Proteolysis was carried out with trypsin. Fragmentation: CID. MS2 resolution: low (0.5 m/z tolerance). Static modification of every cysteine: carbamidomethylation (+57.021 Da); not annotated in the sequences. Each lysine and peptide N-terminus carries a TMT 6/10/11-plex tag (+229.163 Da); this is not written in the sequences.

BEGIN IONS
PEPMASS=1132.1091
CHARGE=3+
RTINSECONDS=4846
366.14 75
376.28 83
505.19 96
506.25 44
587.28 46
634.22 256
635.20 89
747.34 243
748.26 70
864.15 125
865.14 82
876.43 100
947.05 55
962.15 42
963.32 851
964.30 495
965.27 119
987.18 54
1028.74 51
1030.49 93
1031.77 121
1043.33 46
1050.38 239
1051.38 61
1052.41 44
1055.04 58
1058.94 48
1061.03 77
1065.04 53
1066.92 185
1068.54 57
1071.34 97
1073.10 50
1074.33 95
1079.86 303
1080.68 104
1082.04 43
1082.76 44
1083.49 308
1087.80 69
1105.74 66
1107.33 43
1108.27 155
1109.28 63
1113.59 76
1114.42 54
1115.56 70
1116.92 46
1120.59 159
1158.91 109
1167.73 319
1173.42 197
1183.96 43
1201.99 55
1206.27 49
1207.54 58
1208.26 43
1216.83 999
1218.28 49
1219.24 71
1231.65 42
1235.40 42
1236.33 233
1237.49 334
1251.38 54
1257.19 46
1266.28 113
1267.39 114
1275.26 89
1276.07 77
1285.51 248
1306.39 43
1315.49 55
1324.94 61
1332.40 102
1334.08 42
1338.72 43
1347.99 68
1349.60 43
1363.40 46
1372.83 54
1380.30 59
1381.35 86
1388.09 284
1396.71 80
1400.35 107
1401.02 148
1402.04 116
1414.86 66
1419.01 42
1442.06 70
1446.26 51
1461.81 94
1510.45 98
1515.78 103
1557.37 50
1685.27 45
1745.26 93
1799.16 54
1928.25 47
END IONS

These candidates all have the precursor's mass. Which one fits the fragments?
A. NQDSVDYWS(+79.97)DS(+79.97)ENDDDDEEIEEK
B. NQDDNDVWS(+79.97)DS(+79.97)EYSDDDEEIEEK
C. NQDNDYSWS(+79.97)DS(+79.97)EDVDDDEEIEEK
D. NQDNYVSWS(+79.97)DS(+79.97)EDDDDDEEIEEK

Answer: D
The number of matched b and y ions is 12 for A, 12 for B, 11 for C and 17 for D.

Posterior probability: 0.95
Assignments: 376.28 (y1); 505.19 (y2); 506.25 (y2 isotope); 587.28 (b3); 634.22 (y3); 635.20 (y3 isotope); 747.34 (y4); 748.26 (y4 isotope); 864.15 (b5); 865.14 (b5 isotope); 876.43 (y5); 963.32 (b6); 964.30 (b6 isotope); 1031.77 (b15-H3PO4²⁺); 1050.38 (b7); 1051.38 (b7 isotope); 1071.34 (b15-H2O²⁺ or y15-NH3²⁺); 1079.86 (y15²⁺); 1120.59 (y7); 1167.73 (y17-H3PO4²⁺); 1216.83 (y17²⁺ or y18-H3PO4²⁺); 1235.40 (y8); 1236.33 (b8); 1266.28 (y18²⁺); 1275.26 (b19-H3PO4²⁺); 1332.40 (b20-H3PO4²⁺ or y9-H2O); 1381.35 (b20²⁺); 1461.81 (y21²⁺); 1510.45 (b22²⁺)